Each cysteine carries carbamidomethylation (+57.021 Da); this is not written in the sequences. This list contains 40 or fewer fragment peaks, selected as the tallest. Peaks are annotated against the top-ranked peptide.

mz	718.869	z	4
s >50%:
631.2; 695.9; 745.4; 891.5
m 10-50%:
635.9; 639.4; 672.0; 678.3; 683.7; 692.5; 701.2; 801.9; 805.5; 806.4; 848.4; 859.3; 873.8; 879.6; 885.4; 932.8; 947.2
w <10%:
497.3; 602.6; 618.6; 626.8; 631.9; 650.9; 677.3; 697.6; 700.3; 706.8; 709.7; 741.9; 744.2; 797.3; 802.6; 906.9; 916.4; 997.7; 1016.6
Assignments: 635.9 -> b_11(2+), 947.2 -> b_17(2+), 678.3 -> y_13-H2O(2+), 709.7 -> b_6 or y_6, 859.3 -> b_15-H2O(2+) or y_16(2+)
Top candidate: HVLVIFPHPDDETFSSAGTLASYIQK
Estimated probability: 0.90
PTMs: none
Calculated mass: 2871.4443 Da
Stretches of unproven order: H1-D11, E12-A17, G18-K26

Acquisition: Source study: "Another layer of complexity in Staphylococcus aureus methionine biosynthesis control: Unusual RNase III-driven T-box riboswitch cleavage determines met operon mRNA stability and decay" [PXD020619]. Origin (species): Staphylococcus aureus subsp. aureus str. Newman. Proteins were digested with trypsin. The fragmentation method was CID. Fragment tolerance: 0.5 m/z.